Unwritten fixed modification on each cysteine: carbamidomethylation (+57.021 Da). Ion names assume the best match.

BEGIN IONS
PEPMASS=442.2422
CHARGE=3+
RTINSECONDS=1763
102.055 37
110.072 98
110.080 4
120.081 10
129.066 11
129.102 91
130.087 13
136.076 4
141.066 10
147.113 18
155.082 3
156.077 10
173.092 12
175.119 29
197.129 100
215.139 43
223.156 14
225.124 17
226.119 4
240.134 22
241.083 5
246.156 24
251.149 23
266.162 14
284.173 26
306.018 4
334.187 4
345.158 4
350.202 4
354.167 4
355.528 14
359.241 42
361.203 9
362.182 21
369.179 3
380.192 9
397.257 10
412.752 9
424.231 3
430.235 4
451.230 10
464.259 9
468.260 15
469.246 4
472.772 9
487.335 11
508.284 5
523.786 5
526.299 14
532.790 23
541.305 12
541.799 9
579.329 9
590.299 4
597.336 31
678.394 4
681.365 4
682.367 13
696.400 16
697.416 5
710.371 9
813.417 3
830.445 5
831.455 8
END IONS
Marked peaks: 147.113: y1, 284.173: y2, 397.257: y3, 526.299: y4, 597.336: y5, 696.400: y6, 412.752: y7++, 541.799: y9++, 129.102: y1-H2O, 130.087: y1-NH3, 266.162: y2-H2O, 508.284: y4-H2O, 579.329: y5-H2O, 678.394: y6-H2O, 468.260: y8-H2O++, 532.790: y9-H2O++, 225.124: b2-H2O, 354.167: b3-H2O, 710.371: b6-H2O, 102.055: a1, 215.139: a2, 223.156: int LH-CO, 251.149: int LH, 451.230: int AELH, 110.072: immonium H
Putative peptide: ELEEKVAELHK, probability 99%
PTMs: none; Formula: C58H97N15O20; Calculated monoisotopic mass: 1323.7034 Da; Matched intensity: 55%; Bonds covered: 8 of 10; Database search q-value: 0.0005; Species: Homo sapiens
Apparently also in the isolation window: ELHLDNNKLAR, charge 3, m/z 441.58; its peaks: 175.119: y1, 246.156: y2, 359.241: y3, 380.192: b3, 487.335: y4, 830.445: y7

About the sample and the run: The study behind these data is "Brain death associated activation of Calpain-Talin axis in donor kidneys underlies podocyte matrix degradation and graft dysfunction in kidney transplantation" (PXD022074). The sample was prepared from Homo sapiens. Protease used: trypsin. Instrument for these spectra: Q Exactive HF.